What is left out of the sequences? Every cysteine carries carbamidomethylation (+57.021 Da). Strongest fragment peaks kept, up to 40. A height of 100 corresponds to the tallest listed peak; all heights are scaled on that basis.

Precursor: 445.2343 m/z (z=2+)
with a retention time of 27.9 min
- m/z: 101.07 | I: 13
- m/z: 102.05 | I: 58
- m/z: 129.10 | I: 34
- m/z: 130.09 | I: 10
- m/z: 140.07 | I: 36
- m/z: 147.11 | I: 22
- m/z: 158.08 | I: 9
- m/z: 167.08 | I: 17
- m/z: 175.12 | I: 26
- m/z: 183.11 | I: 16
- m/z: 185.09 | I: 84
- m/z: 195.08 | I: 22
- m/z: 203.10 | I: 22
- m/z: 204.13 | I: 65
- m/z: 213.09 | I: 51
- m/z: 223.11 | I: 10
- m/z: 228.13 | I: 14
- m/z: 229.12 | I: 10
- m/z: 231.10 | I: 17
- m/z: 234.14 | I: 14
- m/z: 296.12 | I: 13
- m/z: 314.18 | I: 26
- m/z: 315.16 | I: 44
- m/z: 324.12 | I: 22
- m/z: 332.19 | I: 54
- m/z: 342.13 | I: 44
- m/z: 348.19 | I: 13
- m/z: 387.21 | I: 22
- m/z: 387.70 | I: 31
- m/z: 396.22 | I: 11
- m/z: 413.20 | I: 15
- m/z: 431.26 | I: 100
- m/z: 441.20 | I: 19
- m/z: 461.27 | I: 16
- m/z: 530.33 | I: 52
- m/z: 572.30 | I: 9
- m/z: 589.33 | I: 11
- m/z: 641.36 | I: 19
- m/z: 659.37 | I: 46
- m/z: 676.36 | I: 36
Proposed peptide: ETEVVQGK
How sure: confident, 99%
Competing matches: none
Modified residues: none | Mass error: -1.4 ppm | Backbone bonds with an ion: 6 of 7 | Protein: Trophoblast glycoprotein (TPBG, Q13641) | Location: 311-318
Matched peaks:
- m/z: 101.07 | I: 13 imm Q
- m/z: 102.05 | I: 58 a1
- m/z: 129.10 | I: 34 y1-H2O
- m/z: 130.09 | I: 10 y1-NH3
- m/z: 140.07 | I: 36 unknown
- m/z: 147.11 | I: 22 y1
- m/z: 158.08 | I: 9 unknown
- m/z: 167.08 | I: 17 unknown
- m/z: 175.12 | I: 26 unknown
- m/z: 183.11 | I: 16 unknown
- m/z: 185.09 | I: 84 unknown
- m/z: 195.08 | I: 22 unknown
- m/z: 203.10 | I: 22 a2
- m/z: 204.13 | I: 65 y2
- m/z: 213.09 | I: 51 b2-H2O
- m/z: 223.11 | I: 10 unknown
- m/z: 228.13 | I: 14 internal-VQ
- m/z: 229.12 | I: 10 internal-EV
- m/z: 231.10 | I: 17 b2
- m/z: 234.14 | I: 14 unknown
- m/z: 296.12 | I: 13 unknown
- m/z: 314.18 | I: 26 y3-H2O
- m/z: 315.16 | I: 44 y3-NH3
- m/z: 324.12 | I: 22 unknown
- m/z: 332.19 | I: 54 y3
- m/z: 342.13 | I: 44 b3-H2O
- m/z: 348.19 | I: 13 unknown
- m/z: 387.21 | I: 22 unknown
- m/z: 387.70 | I: 31 unknown
- m/z: 396.22 | I: 11 unknown
- m/z: 413.20 | I: 15 unknown
- m/z: 431.26 | I: 100 y4
- m/z: 441.20 | I: 19 b4-H2O
- m/z: 461.27 | I: 16 unknown
- m/z: 530.33 | I: 52 y5
- m/z: 572.30 | I: 9 unknown
- m/z: 589.33 | I: 11 unknown
- m/z: 641.36 | I: 19 y6-H2O
- m/z: 659.37 | I: 46 y6
- m/z: 676.36 | I: 36 unknown

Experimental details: The biological material was derived from Homo sapiens. Conditions of this sample: material: primary fallopian tube epithelial cells. Digested with trypsin. Peptide fragmentation: HCD.